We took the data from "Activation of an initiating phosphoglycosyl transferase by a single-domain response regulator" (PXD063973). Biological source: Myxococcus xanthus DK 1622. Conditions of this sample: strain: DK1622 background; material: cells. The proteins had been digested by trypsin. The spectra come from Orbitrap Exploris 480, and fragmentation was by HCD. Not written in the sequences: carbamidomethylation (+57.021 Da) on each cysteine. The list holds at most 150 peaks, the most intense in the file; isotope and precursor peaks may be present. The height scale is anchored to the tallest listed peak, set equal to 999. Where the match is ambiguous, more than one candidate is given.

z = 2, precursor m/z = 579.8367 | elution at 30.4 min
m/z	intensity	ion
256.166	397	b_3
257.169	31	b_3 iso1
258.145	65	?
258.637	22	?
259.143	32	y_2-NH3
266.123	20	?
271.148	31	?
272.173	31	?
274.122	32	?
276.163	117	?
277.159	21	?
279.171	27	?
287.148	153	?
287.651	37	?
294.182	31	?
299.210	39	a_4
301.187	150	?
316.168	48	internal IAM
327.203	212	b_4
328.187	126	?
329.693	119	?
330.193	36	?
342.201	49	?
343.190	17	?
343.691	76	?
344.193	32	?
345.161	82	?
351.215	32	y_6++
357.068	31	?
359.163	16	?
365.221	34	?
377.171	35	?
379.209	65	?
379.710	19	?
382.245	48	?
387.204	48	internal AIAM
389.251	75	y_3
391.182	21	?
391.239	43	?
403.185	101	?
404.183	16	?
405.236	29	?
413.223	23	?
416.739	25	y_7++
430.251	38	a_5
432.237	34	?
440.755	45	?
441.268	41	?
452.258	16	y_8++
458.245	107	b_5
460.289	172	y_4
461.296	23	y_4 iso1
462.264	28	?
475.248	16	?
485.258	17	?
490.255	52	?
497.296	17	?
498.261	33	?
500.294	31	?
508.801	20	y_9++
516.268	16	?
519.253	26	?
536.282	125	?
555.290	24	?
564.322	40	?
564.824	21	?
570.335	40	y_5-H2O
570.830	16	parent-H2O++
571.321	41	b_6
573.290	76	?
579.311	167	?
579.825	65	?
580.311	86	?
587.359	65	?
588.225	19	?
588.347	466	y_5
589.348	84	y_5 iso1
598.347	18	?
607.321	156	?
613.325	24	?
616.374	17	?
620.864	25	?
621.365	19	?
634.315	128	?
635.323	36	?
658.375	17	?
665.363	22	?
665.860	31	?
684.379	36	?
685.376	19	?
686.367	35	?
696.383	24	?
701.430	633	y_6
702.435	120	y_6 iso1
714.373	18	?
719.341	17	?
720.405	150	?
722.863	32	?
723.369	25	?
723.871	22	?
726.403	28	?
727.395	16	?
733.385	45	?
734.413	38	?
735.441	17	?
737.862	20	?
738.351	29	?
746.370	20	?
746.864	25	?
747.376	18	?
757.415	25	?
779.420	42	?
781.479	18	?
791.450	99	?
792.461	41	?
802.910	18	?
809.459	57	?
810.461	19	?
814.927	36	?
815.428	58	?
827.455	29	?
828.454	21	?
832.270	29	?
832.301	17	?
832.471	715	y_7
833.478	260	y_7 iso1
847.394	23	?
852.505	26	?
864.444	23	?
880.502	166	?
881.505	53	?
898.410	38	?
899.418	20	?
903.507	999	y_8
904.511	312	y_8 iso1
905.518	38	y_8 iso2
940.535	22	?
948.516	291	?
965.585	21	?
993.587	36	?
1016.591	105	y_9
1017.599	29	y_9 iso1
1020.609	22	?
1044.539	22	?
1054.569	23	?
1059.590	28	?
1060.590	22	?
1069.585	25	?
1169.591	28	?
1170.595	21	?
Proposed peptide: AAIAMIQALTR
Reliability: 0.99
Molecular formula: C50H91N15O14S
Mass error: -0.2 ppm
Intensity explained: 49%
Taxon: Myxococcus xanthus
Precursor neutral mass: 1157.659 Da
Residues the ladder does not order: L9-R11
Likely interfering peptide: HGAHLGIALDGDADRLIVVDEK [z=4] - 266.123 (b_3), 391.182 (y_3), 403.185 (b_4), 516.268 (b_5), 573.290 (b_6), 757.415 (b_8)